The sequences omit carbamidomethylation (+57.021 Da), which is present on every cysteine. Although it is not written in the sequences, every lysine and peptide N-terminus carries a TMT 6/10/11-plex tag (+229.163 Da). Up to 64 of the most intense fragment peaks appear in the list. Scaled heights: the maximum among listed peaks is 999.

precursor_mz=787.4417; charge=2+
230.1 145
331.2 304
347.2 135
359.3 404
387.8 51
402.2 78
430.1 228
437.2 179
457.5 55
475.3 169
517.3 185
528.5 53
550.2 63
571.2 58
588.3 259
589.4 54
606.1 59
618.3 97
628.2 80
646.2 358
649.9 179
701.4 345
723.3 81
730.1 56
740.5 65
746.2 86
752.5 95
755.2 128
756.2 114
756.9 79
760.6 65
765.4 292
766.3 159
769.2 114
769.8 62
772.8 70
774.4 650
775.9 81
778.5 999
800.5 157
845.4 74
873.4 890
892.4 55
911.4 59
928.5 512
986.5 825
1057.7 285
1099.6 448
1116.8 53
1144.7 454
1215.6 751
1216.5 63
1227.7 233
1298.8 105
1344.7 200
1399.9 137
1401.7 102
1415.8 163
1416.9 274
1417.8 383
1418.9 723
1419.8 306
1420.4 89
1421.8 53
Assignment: EASEQVILQATR (confident, 99%)
Modifications: only the fixed ones
Elemental formula: C64[13C]4H117N18[15N]O23
Calculated mass: 1572.8674 Da
Precursor error: +0.9 ppm
Explained intensity: 66%
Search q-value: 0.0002
Taxon: Paratrimastix pyriformis
Measured neutral mass: 1572.869 Da
Explained peaks:
a1 331.2
y3 347.2
b1 359.3
a2 402.2
b2 430.1
y4 475.3
b3 517.3
y5-NH3 571.2
y5 588.3
y5 isotope 589.4
a4 618.3
b4-H2O 628.2
b4 646.2
y6 701.4
b5 774.4
p-H2O++ 778.5
y7 800.5
a6 845.4
b6 873.4
y8 928.5
b7 986.5
y9 1057.7
b8 1099.6
y10 1144.7
y11 1215.6
y11 isotope 1216.5
b9 1227.7
b10 1298.8
b11 1399.9

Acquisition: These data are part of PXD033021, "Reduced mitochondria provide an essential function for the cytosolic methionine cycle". The sample was obtained from Paratrimastix pyriformis. The sample was digested using trypsin. Fragmentation was carried out by CID, with Orbitrap Fusion as the instrument. Low-resolution MS/MS; allow 0.5 m/z on fragment masses.